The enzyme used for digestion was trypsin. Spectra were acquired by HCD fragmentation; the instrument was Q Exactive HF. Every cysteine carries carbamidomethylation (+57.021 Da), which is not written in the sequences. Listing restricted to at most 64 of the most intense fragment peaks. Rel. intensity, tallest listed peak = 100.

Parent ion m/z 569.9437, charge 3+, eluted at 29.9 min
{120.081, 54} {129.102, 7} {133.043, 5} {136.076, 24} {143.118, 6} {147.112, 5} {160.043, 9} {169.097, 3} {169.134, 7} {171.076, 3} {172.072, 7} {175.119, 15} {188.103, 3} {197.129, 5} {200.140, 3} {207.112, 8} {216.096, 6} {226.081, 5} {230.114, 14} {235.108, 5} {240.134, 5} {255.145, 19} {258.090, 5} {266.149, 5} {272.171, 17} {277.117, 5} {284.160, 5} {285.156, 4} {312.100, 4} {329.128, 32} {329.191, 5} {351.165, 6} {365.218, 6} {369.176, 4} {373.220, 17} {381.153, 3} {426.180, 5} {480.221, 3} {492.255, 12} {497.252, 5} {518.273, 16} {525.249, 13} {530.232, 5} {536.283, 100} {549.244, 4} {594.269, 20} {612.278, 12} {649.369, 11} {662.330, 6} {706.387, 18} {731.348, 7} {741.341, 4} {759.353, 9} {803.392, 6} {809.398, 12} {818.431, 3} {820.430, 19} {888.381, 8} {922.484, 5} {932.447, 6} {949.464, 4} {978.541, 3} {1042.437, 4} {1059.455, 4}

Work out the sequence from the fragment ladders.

The precursor ion (m/z 569.9437, charge 3+) has a neutral mass of 1706.809 Da.

y series, C-terminal residue first, counted from water plus a proton (19.018):
y1 175.119: +156.101 = R
y2 272.171: +97.052 = P
y3 373.220: +101.049 = T
y4 536.283: +163.063 = Y
y5 649.369: +113.086 = L/I
y6 706.387: +57.018 = G
y7 820.430: +114.043 = N
y8 949.464: +129.034 = E
Difference between MH+ and the last y ion: 758.35 = an unassigned stretch

The b-ion series, read from the N-terminus, with a start of 1.007 (one proton):
b2 258.090: +257.083 = a gap (could be C(+57.02) + P, or E + Q, in either order)
b3 329.128: +71.038 = A
b4 426.180: +97.052 = P
b5 525.249: +99.069 = V
b6 612.278: +87.029 = S
b7 759.353: +147.075 = F
b ion 1059.455: +300.102 = an unassigned stretch

The steps fix <gap 257.083>APVSFENGLYTPR, where a mass stands for residues that they leave open. L is written for L/I.

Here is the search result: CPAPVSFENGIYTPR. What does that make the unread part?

- C[Carbamidomethyl]P: calculated 257.083, observed 257.083
Peptide mass: 1706.809 Da (calculated).

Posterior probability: 0.99
Assignments: y4 (536.283) | imm. F (120.081) | b3 (329.128) | imm. Y (136.076) | b6-H2O (594.269) | y2-NH3 (255.145) | y7 (820.430) | y6 (706.387) | y3 (373.220) | y2 (272.171) | y4-H2O (518.273) | y1 (175.119) | b5 (525.249) | b6 (612.278) | y5 (649.369) | b7 (759.353) | int. SF-CO (207.112) | int. PV-CO (169.134) | int. NG (172.072) | y8-NH3 (932.447) | int. PAPV (365.218) | int. PV (197.129) | a1 (133.043) | int. FE (277.117) | b2 (258.090) | a5 (497.252) | b4 (426.180) | int. SF (235.108) | int. PAP (266.149) | int. PVS (284.160) | b10 (1059.455) | b7-H2O (741.341) | b10-NH3 (1042.437) | y8 (949.464) | int. NGI (285.156) | int. PA (169.097)